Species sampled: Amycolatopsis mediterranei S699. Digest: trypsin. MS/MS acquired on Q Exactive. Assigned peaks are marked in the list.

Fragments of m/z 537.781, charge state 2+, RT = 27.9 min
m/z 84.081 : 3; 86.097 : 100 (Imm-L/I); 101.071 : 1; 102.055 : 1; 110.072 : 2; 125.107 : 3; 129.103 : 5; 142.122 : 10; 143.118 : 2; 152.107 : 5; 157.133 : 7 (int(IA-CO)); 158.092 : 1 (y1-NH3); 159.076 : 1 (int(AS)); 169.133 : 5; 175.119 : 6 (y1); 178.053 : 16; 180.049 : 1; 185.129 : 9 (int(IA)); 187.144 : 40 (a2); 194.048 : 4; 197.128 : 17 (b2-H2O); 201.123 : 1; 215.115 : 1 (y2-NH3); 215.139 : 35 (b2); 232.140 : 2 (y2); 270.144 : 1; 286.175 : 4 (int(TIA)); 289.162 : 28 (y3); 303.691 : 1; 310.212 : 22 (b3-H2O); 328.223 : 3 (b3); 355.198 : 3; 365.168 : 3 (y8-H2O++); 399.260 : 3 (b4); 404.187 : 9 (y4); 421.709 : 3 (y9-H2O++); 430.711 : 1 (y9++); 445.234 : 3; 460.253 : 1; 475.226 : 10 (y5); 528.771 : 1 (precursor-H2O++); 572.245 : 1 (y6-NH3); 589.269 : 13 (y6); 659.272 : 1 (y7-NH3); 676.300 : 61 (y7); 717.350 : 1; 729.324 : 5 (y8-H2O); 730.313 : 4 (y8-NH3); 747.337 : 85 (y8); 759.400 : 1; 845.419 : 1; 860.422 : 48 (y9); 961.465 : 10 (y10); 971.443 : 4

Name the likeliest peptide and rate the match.
LTIASNADGGR
Conf.: almost certain
Lower-ranked matches: nothing close

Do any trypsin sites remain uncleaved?
Zero missed sites.

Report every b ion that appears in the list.
b2, b3 and b4.